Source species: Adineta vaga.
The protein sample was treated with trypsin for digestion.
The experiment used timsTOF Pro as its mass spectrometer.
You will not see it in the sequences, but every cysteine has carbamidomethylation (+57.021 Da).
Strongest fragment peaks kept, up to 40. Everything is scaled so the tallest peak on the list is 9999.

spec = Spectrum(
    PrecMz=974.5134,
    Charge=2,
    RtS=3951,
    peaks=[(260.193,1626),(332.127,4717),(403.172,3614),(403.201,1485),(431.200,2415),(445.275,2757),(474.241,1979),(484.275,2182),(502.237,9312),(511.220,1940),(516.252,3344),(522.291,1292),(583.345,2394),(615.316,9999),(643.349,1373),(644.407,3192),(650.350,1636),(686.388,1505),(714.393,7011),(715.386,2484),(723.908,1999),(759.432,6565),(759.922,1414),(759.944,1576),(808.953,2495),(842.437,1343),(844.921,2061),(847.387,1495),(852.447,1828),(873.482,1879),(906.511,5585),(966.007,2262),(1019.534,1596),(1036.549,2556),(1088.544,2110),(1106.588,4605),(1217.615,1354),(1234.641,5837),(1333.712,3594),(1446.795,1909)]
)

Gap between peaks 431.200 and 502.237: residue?
Gap 71.037: alanine (A), residue mass 71.037.

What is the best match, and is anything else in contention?
#1 MAEVALVQAEFDKANAIK (prob. 99%)

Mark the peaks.
260.193 (y2), 445.275 (y4), 644.407 (y6), 759.432 (y7), 906.511 (y8), 1106.588 (y10), 1234.641 (y11), 1333.712 (y12), 1446.795 (y13), 723.908 (y13^2+), 808.953 (y15^2+), 873.482 (y16^2+), 332.127 (b3), 431.200 (b4), 502.237 (b5), 615.316 (b6), 714.393 (b7), 842.437 (b8), 844.921 (b16^2+), 1217.615 (y11-NH3), 715.386 (y13-NH3^2+), 403.201 (a4), 474.241 (a5), 686.388 (a7), 966.007 (precursor-NH3^2+)

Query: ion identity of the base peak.
At m/z 615.316: b6, corresponding to the first 6 residues (MAEVAL), charge 1+.